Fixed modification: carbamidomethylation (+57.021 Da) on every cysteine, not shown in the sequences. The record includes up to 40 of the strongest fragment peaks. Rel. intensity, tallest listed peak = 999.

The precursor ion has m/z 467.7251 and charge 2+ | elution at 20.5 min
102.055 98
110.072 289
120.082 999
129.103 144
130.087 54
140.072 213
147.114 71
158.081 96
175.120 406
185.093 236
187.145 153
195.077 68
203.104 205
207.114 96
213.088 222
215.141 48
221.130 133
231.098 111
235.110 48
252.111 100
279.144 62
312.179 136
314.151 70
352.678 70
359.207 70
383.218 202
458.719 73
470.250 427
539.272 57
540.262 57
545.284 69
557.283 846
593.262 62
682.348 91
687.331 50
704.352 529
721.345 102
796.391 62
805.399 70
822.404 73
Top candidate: ETFSSAHR
Match probability: 99%
Elemental formula: C39H59N13O14
Share of listed intensity explained: 72%
Precursor neutral mass: 933.436 Da
Residues whose order the peaks leave open: none
Peak labels: a1 at 102.055, imm. H at 110.072, imm. F at 120.082, y1 at 175.120, a2 at 203.104, internal FS-CO at 207.114, b2-H2O at 213.088, b2 at 231.098, internal FS at 235.110, y5++ at 279.144, y2 at 312.179, y6++ at 352.678, y3 at 383.218, prec-H2O++ at 458.719, y4 at 470.250, y5-H2O at 539.272, y5 at 557.283, y6-NH3 at 687.331, y6 at 704.352, y7 at 805.399

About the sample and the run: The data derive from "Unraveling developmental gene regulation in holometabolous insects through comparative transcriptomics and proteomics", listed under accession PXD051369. Sample from Bombyx mori. Sample details: material: whole animal; time: egg, freshly laid (white); stage: egg. The proteins underwent trypsin digestion. Fragmentation by HCD; spectra measured on Orbitrap Exploris 480.